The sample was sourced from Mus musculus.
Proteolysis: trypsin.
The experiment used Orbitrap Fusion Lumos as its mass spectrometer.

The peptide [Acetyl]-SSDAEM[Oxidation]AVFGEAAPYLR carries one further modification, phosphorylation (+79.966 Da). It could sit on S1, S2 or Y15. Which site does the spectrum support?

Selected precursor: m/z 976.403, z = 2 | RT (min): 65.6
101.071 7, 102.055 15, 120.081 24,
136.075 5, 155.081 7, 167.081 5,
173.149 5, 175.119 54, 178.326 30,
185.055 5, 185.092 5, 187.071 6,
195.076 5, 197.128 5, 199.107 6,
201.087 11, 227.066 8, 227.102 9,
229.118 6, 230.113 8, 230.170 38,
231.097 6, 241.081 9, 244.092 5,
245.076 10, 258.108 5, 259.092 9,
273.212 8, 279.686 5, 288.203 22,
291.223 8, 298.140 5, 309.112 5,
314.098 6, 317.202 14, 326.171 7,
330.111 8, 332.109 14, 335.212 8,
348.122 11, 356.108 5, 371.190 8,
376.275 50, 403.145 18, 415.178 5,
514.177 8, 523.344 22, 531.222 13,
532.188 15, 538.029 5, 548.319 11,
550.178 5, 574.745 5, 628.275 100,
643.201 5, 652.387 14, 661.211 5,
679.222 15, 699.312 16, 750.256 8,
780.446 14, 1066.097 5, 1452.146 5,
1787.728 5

The answer is Y15, corresponding to [Acetyl]-SSDAEM[Oxidation]AVFGEAAPY[Phospho]LR. b4 at 403.145, b5 at 532.188 and b6 at 679.222 can be matched with the modification on Y15, but not with it on S2. Supporting ion data: b4 at 403.145, b5 at 532.188 and b6 at 679.222. Fit: Y15, not S1.

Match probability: 0.90
Interpreted peaks: 102.055 is a1 | 120.081 is imm F | 136.075 is imm Y | 175.119 is y1 | 187.071 is int. DA | 201.087 is int. AE | 258.108 is int. GEA | 288.203 is y2 | 314.098 is b3-H2O | 330.111 is int. AEM[Oxidation]-H2O | 332.109 is b3 | 348.122 is int. AEM[Oxidation] | 403.145 is b4 | 514.177 is b5-H2O | 532.188 is b5 | 661.211 is b6-H2O | 679.222 is b6 | 750.256 is b7